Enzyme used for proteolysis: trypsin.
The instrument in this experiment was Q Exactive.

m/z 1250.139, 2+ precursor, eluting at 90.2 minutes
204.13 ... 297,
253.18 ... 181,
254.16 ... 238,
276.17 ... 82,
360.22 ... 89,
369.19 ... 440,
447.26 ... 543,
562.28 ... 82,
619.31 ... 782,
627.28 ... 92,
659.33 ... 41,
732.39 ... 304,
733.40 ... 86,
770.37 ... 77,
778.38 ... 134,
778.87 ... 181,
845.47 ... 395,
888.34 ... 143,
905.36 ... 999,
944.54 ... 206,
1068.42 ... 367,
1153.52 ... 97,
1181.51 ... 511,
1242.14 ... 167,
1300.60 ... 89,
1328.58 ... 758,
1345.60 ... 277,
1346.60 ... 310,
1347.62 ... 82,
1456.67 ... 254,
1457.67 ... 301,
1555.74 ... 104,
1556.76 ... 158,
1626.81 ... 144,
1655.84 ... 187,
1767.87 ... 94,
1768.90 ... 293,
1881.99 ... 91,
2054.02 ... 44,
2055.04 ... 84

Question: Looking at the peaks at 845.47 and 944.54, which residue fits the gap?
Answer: Observed difference: 99.07. Matching residue: valine (V). Residue mass: 99.07.

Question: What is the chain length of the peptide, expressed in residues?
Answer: It contains 22 residues.

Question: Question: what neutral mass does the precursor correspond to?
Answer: By the relation M = (m/z − 1.00728) × 2, M is 2498.263 Da.

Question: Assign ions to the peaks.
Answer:
204.13,y2
254.16,b2
276.17,FK internal
360.22,y4
369.19,b3
447.26,y5
562.28,y6
619.31,y7
627.28,b5
732.39,y8
778.38,b12++
845.47,y9
888.34,b7-NH3
905.36,b7
944.54,y10
1068.42,b8
1153.52,a9
1181.51,b9
1328.58,b10
1456.67,b11
1457.67,b11 M+1
1555.74,b12
1767.87,b14

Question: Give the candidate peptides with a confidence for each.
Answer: RPDEEYDYLFKVVLIGDSGVGK, probability 99%